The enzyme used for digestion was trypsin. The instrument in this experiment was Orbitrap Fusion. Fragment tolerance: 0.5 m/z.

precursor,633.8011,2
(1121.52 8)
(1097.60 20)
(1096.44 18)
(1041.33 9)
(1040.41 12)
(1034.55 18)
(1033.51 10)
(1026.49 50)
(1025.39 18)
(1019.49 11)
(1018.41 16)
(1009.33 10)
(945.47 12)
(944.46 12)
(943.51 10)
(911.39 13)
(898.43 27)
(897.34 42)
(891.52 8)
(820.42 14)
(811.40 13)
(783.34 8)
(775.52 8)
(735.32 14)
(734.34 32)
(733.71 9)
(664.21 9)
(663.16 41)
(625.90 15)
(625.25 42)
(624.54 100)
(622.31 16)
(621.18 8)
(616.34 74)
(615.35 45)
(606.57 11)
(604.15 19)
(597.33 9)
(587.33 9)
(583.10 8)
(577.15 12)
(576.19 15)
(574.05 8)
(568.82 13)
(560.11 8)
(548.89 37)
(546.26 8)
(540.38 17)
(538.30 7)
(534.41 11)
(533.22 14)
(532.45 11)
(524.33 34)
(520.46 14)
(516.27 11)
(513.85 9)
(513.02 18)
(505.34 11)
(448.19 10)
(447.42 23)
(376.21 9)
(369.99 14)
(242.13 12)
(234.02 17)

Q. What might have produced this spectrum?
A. AVAQYASEAGDGK (99%)

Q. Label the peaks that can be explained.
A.
mz,ion
242.13,b(3)
376.21,y(4)
516.27,b(5)-17
533.22,b(5)
548.89,y(11)^2
576.19,y(6)
604.15,b(6)
624.54,p-18^2
663.16,y(7)
664.21,y(7) isotope
734.34,y(8)
735.32,y(8) isotope
820.42,b(8)
891.52,b(9)
897.34,y(9)
898.43,y(9) isotope
1025.39,y(10)
1096.44,y(11)

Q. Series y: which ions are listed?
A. y4, y6, y7, y8, y9, y10 and y11.

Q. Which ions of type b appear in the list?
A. b3, b5, b6, b8 and b9.